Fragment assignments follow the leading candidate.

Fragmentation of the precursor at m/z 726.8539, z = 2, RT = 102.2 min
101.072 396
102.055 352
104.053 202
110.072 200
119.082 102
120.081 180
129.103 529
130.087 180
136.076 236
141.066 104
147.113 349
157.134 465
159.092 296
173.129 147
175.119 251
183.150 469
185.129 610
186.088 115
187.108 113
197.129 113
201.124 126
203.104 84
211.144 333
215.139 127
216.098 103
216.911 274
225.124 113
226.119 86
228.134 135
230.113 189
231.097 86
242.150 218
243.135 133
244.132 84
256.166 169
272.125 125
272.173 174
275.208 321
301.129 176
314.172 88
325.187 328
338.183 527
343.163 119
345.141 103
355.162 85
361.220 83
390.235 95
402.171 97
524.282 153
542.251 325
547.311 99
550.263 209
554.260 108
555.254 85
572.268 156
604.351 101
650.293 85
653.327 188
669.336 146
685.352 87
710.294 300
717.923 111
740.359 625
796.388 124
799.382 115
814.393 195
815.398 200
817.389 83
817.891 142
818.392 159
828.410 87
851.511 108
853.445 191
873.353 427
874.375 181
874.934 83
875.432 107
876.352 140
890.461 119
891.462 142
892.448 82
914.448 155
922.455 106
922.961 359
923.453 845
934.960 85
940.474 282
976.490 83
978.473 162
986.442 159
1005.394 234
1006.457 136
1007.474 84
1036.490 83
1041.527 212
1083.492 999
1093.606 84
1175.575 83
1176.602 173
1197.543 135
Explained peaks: {"y1 +R": 175.119, "y2 +Y": 338.183, "y4 +PD": 550.263, "y5 +C[Carbamidomethyl]": 710.294, "y6 +Y": 873.353, "y7 +L": 986.442, "y8 +P": 1083.492, "y8++": 542.251, "y9 +N": 1197.543, "b2 +AL": 185.129, "b3 +A": 256.166, "a2": 157.134, "internal NPL": 325.187, "Y immonium": 136.076}
Candidates, best first: {"ALANPLYC[Carbamidomethyl]PDYR": "firm, 99%"}
Elemental formula: C65H97N17O19S; Monoisotopic mass: 1451.6867 Da; Matched intensity: 26%; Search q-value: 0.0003; Protein match: Cytochrome b-c1 complex subunit 2, mitochondrial (UQCRC2, P22695); Protein's organism: Homo sapiens; Measured neutral mass: 1451.693 Da; Termini: one end was not made by the enzyme

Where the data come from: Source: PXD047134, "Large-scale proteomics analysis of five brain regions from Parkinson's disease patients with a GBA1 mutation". The sample comes from Homo sapiens. Conditions of this sample: material: brain tissue; clinical group: idiopathic Parkinson's disease. Enzyme: trypsin. Spectra were recorded on Q Exactive HF using HCD fragmentation.